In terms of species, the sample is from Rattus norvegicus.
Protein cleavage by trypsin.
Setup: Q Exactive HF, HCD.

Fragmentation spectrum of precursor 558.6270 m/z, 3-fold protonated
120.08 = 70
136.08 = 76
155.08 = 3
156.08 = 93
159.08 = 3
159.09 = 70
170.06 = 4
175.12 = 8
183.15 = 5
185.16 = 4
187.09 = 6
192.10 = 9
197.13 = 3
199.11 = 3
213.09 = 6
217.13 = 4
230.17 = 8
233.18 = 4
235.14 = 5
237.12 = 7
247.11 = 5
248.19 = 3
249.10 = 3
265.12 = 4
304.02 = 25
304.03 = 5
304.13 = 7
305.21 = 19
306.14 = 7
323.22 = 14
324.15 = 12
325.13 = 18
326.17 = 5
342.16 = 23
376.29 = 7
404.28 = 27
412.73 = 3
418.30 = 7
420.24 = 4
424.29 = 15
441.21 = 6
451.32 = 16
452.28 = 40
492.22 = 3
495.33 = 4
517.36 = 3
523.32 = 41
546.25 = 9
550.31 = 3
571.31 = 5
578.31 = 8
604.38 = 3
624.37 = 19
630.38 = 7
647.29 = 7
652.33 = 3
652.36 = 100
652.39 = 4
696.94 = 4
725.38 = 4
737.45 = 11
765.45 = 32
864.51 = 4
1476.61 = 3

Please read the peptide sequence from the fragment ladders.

Precursor m/z 558.6270 at 3+ works out to 1672.859 Da neutral mass.

y series from the C-terminal end, starting value H2O + H+ (19.018):
y1 156.08: +137.06 = H
y2 342.16: +186.08 = W
y4 546.25: +204.09 = a mass that would fit F + G
y5 647.29: +101.04 = T
Interval from the last y ion to the full peptide (MH+): 1026.58 = an unresolved gap

b series, reading in from the N-terminus, initial value a proton (1.007):
b1 452.28: +451.27 = F with the terminal +304.21
b2 523.32: +71.04 = A
b3 652.36: +129.04 = E
b4 765.45: +113.09 = L/I
b5 864.51: +99.06 = V

From b 864.51, y 647.29 and the neutral mass: 163.07 = Y

From these steps alone: (tmtpro)-FAELVYT(204.09 Da)WH. Each L may be isoleucine.

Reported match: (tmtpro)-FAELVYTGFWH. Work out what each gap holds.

GF accounts for the 204.09 gap (calc. 204.090).
Whole peptide: calculated 1672.857 Da, measured 1672.859.

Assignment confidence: secure
Identified fragments:
- y1, 156.08
- y2, 342.16
- y4, 546.25
- y5, 647.29
- b1, 452.28
- b2, 523.32
- b3, 652.36
- b4, 765.45
- b5, 864.51
- y2-H2O, 324.15
- a1, 424.29
- a2, 495.33
- a3, 624.37
- a4, 737.45
- int. TG, 159.08
- int. YT-CO, 237.12
- int. YT-H2O, 247.11
- int. YT, 265.12
- int. TGF, 306.14
- int. TGFW, 492.22
- immonium F, 120.08
- immonium Y, 136.08
- immonium W, 159.09
- whole tag, 305.21